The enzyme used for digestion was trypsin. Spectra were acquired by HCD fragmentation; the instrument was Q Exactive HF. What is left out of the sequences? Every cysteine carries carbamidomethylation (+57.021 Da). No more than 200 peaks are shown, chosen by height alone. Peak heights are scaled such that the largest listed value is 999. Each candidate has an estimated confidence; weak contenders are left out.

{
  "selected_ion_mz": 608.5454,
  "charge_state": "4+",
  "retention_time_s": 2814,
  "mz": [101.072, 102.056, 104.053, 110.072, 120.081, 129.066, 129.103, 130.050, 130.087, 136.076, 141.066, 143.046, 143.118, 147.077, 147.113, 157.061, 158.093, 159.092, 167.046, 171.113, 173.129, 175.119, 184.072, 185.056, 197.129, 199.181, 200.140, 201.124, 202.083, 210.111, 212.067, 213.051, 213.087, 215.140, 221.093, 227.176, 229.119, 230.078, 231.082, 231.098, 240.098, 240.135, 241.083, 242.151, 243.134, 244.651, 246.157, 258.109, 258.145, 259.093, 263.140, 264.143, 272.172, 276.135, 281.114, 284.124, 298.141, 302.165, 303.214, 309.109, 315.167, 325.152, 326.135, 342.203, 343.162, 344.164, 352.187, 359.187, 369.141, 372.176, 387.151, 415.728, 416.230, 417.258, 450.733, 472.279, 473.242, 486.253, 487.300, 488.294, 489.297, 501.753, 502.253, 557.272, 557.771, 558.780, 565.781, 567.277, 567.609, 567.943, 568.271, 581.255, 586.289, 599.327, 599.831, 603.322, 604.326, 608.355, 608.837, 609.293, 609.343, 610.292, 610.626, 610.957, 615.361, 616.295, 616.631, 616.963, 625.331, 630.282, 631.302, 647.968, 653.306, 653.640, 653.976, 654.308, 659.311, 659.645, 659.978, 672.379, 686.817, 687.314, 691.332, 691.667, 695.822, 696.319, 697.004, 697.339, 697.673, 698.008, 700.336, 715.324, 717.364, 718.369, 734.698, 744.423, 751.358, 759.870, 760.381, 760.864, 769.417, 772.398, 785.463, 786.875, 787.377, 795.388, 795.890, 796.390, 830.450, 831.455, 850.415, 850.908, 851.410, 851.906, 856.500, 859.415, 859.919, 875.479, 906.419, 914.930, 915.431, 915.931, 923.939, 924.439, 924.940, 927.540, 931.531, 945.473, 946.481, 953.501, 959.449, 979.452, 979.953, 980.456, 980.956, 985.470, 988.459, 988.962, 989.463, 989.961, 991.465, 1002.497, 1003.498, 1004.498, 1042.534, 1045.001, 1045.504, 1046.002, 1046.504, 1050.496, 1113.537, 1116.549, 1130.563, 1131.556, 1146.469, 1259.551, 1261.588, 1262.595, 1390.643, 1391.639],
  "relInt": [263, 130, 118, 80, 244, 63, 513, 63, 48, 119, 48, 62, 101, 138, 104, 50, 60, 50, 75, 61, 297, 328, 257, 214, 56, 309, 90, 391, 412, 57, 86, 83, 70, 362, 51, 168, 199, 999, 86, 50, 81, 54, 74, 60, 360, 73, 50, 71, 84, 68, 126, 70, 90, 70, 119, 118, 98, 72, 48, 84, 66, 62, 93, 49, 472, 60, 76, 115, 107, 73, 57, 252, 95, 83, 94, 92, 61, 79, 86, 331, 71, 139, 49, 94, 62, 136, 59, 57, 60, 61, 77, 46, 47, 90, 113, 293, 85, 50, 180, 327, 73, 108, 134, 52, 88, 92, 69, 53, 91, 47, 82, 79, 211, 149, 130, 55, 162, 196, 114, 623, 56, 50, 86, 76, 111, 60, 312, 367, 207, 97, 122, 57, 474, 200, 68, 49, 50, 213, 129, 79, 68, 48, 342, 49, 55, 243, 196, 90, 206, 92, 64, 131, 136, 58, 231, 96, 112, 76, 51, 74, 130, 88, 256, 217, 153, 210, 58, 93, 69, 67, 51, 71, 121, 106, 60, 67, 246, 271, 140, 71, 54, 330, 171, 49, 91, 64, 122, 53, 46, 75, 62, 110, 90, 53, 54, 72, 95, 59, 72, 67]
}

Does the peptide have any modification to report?
No modifications to list.

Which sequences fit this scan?
  NDILEEQAKEMQGDLNDANKR (very strong)

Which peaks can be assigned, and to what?
101.072 is imm. Q, 102.056 is imm. E, 104.053 is imm. M, 158.093 is y1-NH3+, 175.119 is y1+, 199.181 is int(IL-CO), 200.140 is int(AK), 201.124 is int(DI-CO), 202.083 is a2+, 212.067 is b2-H2O+, 213.051 is b2-NH3+, 215.140 is int(LE-CO), 227.176 is int(IL), 229.119 is int(DI), 230.078 is b2+, 231.082 is b2+ M+1, 231.098 is int(EE-CO), 240.098 is int(EQ-H2O), 240.135 is int(KE-H2O), 241.083 is int(EE-H2O), 243.134 is int(LE), 244.651 is y4++, 258.109 is int(EQ), 258.145 is int(KE), 259.093 is int(EE), 302.165 is y5++, 303.214 is y2+, 315.167 is a3+, 325.152 is b3-H2O+, 326.135 is b3-NH3+, 342.203 is int(DIL), 343.162 is b3+, 344.164 is b3+ M+1, 359.187 is y6++, 369.141 is int(EEQ-H2O), 372.176 is int(LEE), 387.151 is int(EEQ), 415.728 is y7++, 416.230 is y7++ M+1, 417.258 is y3+, 473.242 is y8++, 488.294 is y4+, 489.297 is y4+ M+1, 501.753 is y9++, 502.253 is y9++ M+1, 557.272 is y10-NH3++, 557.771 is y10-NH3++ M+1, 565.781 is y10++, 567.277 is b5-H2O+, 586.289 is y5-NH3+, 603.322 is y5+, 604.326 is y5+ M+1, 616.295 is y16+++, 616.631 is y16+++ M+1, 616.963 is y16+++ M+2, 631.302 is y11++, 659.311 is y17+++, 659.645 is y17+++ M+1, 659.978 is y17+++ M+2, 686.817 is y12-H2O++, 687.314 is y12-H2O++ M+1, 695.822 is y12++, 696.319 is y12++ M+1, 697.004 is y18+++, 697.339 is y18+++ M+1, 697.673 is y18+++ M+2, 698.008 is y18+++ M+3, 700.336 is y6-NH3+, 717.364 is y6+, 718.369 is y6+ M+1, 734.698 is y19+++, 751.358 is y13-NH3++, 759.870 is y13++, 786.875 is y14-NH3++, 787.377 is y14-NH3++ M+1, 795.388 is y14++, 795.890 is y14++ M+1, 796.390 is y14++ M+2, 830.450 is y7+, 831.455 is y7+ M+1, 850.415 is y15-H2O++, 850.908 is y15-NH3++, 851.410 is y15-NH3++ M+1, 851.906 is y15-NH3++ M+2, 859.415 is y15++, 859.919 is y15++ M+1, 906.419 is b16-NH3++, 914.930 is b16++, 915.431 is y16-NH3++, 915.931 is y16-NH3++ M+1, 923.939 is y16++, 924.439 is y16++ M+1, 924.940 is y16++ M+2, 945.473 is y8+, 946.481 is y8+ M+1, 979.452 is y17-H2O++, 979.953 is y17-NH3++, 980.456 is y17-NH3++ M+1, 980.956 is y17-NH3++ M+2, 985.470 is y9-NH3+, 988.459 is y17++, 988.962 is y17++ M+1, 989.463 is y17++ M+2, 989.961 is y17++ M+3, 1002.497 is y9+, 1003.498 is y9+ M+1, 1004.498 is y9+ M+2, 1045.001 is y18++, 1045.504 is y18++ M+1, 1046.002 is y18++ M+2, 1046.504 is y18++ M+3, 1113.537 is y10-NH3+, 1130.563 is y10+, 1261.588 is y11+, 1262.595 is y11+ M+1, 1390.643 is y12+, 1391.639 is y12+ M+1

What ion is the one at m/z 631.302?
mz=631.302; ion=y11++; description=the last 11 residues (MQGDLNDANKR), charge 2+